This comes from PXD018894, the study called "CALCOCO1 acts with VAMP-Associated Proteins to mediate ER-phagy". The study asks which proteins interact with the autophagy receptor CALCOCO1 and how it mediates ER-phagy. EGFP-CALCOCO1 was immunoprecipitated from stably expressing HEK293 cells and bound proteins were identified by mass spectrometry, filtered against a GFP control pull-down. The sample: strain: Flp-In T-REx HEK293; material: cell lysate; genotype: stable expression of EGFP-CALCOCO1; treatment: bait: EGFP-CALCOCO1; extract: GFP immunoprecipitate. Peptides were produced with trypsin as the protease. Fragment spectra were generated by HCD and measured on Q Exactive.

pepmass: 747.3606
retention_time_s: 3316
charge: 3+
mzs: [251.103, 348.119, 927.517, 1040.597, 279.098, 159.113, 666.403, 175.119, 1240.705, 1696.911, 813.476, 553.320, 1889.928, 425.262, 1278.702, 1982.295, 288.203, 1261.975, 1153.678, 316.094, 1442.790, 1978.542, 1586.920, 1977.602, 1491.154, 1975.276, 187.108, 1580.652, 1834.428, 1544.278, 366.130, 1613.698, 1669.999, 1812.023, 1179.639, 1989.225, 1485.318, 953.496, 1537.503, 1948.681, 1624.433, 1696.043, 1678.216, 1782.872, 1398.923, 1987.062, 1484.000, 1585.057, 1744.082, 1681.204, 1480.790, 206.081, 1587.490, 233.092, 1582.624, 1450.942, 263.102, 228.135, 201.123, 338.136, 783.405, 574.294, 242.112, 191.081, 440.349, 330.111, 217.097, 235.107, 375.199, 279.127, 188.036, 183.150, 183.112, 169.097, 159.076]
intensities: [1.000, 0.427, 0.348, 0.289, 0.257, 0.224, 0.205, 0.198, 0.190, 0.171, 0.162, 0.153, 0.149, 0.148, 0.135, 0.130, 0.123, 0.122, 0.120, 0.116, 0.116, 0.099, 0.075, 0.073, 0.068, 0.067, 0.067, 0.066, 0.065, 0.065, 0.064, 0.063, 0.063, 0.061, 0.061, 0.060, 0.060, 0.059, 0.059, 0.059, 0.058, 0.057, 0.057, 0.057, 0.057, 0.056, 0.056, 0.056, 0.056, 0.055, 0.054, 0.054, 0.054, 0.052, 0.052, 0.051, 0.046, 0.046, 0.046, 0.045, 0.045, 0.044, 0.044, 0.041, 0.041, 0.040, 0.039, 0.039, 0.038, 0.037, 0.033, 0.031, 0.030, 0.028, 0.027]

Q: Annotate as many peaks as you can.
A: 175.119 -> y1, 288.203 -> y2, 425.262 -> y3, 553.320 -> y4, 666.403 -> y5, 813.476 -> y6, 927.517 -> y7, 1040.597 -> y8, 1153.678 -> y9, 1240.705 -> y10, 1442.790 -> y12, 279.098 -> b2, 366.130 -> b3, 348.119 -> b3-H2O, 251.103 -> a2, 338.136 -> a3, 159.113 -> SV-CO internal, 169.097 -> SV-H2O internal, 183.112 -> SL-H2O internal, 187.108 -> SV internal, 201.123 -> SL internal, 228.135 -> LN internal, 375.199 -> LNF internal

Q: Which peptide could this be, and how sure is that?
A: DYSVEGM[Oxidation]SDSLLNFLQHLR
Assignment confidence: 0.99

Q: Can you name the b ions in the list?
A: b2 and b3.